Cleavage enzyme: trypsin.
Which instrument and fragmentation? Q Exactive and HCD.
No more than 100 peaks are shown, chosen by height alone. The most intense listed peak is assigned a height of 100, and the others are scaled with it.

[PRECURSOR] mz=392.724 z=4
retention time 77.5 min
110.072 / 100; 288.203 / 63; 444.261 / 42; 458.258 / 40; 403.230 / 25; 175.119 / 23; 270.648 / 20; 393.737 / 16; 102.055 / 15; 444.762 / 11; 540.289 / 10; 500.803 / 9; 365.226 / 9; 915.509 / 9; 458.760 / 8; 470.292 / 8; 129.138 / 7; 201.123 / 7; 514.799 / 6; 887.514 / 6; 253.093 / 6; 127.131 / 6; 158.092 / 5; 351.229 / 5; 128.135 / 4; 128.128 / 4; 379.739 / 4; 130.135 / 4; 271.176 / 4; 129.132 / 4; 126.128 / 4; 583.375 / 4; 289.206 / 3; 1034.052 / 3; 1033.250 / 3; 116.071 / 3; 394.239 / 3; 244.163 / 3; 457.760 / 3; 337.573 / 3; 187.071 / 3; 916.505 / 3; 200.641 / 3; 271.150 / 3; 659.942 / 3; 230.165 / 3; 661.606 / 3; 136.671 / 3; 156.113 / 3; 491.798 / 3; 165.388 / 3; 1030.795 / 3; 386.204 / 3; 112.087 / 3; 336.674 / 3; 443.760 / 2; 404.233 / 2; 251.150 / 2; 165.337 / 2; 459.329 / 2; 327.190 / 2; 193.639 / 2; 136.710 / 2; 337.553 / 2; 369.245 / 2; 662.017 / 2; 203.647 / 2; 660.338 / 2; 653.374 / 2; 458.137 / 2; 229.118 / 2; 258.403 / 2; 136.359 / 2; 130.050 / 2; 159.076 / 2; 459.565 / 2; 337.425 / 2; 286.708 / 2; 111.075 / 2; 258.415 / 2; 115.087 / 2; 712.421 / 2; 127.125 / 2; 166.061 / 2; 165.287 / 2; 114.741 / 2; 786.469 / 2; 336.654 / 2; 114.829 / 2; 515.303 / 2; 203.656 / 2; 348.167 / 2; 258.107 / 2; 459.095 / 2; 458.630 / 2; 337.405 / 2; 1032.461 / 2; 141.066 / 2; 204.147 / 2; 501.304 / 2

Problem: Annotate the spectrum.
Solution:
  102.06 immonium E
  110.07 immonium H
  111.08 immonium H isotope
  112.09 immonium R-NH3
  126.13 reporter ion
  127.13 reporter ion
  127.13 reporter ion
  128.13 reporter ion
  128.14 reporter ion
  129.13 reporter ion
  129.14 reporter ion
  130.14 reporter ion
  158.09 y(1)-NH3
  159.08 int. EG-CO
  175.12 y(1)
  187.07 int. EG
  193.64 b(1)^2
  201.12 int. DL-CO
  229.12 int. DL
  244.16 b(2)^2
  251.15 int. LH
  253.09 int. HD
  270.65 y(4)^2
  271.15 y(4)^2 isotope
  271.18 y(2)-NH3
  288.20 y(2)
  289.21 y(2) isotope
  327.19 y(5)^2
  365.23 b(4)^2
  386.20 y(3)-NH3
  403.23 y(3)
  404.23 y(3) isotope
  458.26 b(6)^2
  458.76 b(6)^2 isotope
  470.29 b(2)-NH3
  514.80 b(7)^2
  515.30 b(7)^2 isotope
  540.29 y(4)
  583.38 b(3)-NH3
  653.37 y(5)
  712.42 b(4)-NH3
  786.47 b(5)
  887.51 a(6)
  915.51 b(6)
  916.51 b(6) isotope

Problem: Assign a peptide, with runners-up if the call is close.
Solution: (tmt)-RTLEGELHDLR
Confidence in the match: 99%

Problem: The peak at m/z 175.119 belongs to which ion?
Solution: mz=175.119; ion=y(1); description=the last residue (R), charge 1+

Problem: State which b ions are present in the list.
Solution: b1, b2, b4, b5, b6 and b7.

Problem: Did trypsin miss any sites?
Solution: Yes: after R1 (1 in all).

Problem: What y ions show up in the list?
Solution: y1, y2, y3, y4 and y5.